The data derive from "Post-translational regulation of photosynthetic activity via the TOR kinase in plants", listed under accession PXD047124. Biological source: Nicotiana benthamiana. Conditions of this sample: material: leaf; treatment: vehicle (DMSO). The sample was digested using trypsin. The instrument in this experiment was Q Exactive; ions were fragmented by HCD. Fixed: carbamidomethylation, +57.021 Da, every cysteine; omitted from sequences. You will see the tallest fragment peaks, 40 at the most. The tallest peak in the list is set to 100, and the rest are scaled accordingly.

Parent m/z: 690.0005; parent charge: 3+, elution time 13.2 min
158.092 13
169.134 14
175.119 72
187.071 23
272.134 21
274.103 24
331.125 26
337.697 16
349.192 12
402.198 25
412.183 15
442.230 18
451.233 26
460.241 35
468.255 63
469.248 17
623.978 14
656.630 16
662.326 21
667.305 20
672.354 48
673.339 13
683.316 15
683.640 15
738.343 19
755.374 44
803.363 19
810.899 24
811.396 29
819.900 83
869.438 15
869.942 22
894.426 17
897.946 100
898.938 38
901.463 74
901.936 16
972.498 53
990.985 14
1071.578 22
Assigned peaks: {"187.071": "int(GE)", "274.103": "b3", "331.125": "b4", "412.183": "b5-H2O", "442.230": "y4-H2O", "451.233": "y8++", "460.241": "y4", "662.326": "y12++", "667.305": "b14-H2O++", "755.374": "y14++", "810.899": "y15-H2O++", "811.396": "y15-NH3++", "819.900": "y15++", "869.438": "y16++", "869.942": "y16++ isotope", "897.946": "y17++", "901.463": "y8", "972.498": "y9", "990.985": "y19++", "1071.578": "y10"}
Top candidate: SGEGVESVDHVAPSEKPSEK (confidence 99%)
Formula: C86H138N24O35
Error: +1.9 ppm
Explained intensity: 59%
Backbone bonds with an ion: 10 of 19
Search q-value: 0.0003
Precursor neutral mass: 2066.980 Da
Order not fixed by the main ion series: G2-E3, S7-V8, D9-H10, P13-K16, P17-K20